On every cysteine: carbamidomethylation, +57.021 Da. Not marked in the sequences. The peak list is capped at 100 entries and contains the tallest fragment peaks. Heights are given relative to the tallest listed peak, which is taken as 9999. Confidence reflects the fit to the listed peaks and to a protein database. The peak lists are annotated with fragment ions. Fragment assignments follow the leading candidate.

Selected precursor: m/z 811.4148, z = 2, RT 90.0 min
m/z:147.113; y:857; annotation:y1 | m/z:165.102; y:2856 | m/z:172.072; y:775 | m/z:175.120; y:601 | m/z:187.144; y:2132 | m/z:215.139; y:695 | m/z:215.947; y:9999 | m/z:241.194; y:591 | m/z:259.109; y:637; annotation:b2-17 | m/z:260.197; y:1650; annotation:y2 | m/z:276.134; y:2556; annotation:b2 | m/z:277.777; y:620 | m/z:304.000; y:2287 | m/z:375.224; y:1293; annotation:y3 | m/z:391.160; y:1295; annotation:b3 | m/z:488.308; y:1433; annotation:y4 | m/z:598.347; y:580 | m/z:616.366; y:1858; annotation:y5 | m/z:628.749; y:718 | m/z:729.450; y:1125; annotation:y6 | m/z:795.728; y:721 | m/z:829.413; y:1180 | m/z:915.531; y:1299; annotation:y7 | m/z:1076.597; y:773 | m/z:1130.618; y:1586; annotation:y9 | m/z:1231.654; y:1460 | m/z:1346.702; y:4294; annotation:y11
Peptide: FQDTSQWLQIDLK
Certainty: 0.99
Formula: C74H112N18O23
Error: +0.2 ppm
Backbone bonds with an ion: 10 of 12
Protein match: Retinoschisin 1a (rs1a, Q6DH01)
Protein positions: 122-134
Taxon: Danio rerio

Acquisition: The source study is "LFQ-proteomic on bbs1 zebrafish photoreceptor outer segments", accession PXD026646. The sample derives from Danio rerio. Recorded for this sample: material: photoreceptor outer segments (retina); genotype: bbs1 knockout; time: adult, 5 months; extract: sucrose gradient enriched outer segments. Enzymatic digestion was performed using trypsin. Peptides were fragmented with HCD and the spectra were recorded on Q Exactive HF.